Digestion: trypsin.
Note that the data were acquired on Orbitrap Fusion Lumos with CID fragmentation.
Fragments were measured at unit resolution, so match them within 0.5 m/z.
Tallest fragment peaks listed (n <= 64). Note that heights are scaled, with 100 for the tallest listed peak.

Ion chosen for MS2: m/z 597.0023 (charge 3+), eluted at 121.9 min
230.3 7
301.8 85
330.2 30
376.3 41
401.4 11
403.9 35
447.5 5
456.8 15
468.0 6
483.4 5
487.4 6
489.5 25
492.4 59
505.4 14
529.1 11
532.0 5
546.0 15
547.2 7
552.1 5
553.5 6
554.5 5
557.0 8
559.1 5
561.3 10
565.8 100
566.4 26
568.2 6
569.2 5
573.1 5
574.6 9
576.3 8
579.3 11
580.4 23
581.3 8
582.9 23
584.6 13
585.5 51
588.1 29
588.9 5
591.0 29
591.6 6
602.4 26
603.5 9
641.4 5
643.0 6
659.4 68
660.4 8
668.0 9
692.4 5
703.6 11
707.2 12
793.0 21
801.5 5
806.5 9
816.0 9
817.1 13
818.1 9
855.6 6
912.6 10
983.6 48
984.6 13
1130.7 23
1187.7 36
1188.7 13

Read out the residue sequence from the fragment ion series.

Since the precursor at m/z 597.0023 has charge 3+, its neutral mass is 1787.985 Da.

The y ions, taken from the C-terminus, build up from water plus a proton (19.018):
y1 376.3: +357.3 = K(+229.16)
y2 505.4: +129.1 = E
y3 602.4: +97.0 = P
y4 659.4: +57.0 = G
y5 806.5: +147.1 = F
Whole peptide (MH+) minus the last y ion: 982.5 = an unread stretch

Beginning at a proton (1.007), read the b ions from the N-terminus:
b? 692.4: +691.4 = an unread stretch
b? 855.6: +163.2 = Y
b? 912.6: +57.0 = G
b? 983.6: +71.0 = A
b? 1130.7: +147.1 = F
b? 1187.7: +57.0 = G
Mass difference, last b ion to MH+ minus H2O: 583.3 = an unread stretch

What the steps support is [691.4 Da]YGAFGPEK[TMT6plex]; they leave the rest open.

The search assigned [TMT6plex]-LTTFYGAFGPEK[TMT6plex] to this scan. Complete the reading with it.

[TMT6plex]-LTTF accounts for the 691.4 gap (calc. 691.411).
Total: 1787.986 Da calculated, 1787.985 Da from the precursor.

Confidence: near certain, 99%
Assigned peaks: y3^2 (301.8), y4^2 (330.2), y1 (376.3), y5^2 (403.9), b6^2 (456.8), y7^2 (468.0), b7-H2O^2 (483.4), y2-H2O (487.4), b7^2 (492.4), y2 (505.4), b8-H2O^2 (557.0), b8^2 (565.8), b9-H2O^2 (585.5), p-H2O^3 (591.0), y3 (602.4), y3+i (603.5), y4-H2O (641.4), b10^2 (643.0), y4 (659.4), y4+i (660.4), b4 (692.4), y5 (806.5), b5 (855.6), b6 (912.6), b7 (983.6), b7+i (984.6), b8 (1130.7), b9 (1187.7), b9+i (1188.7)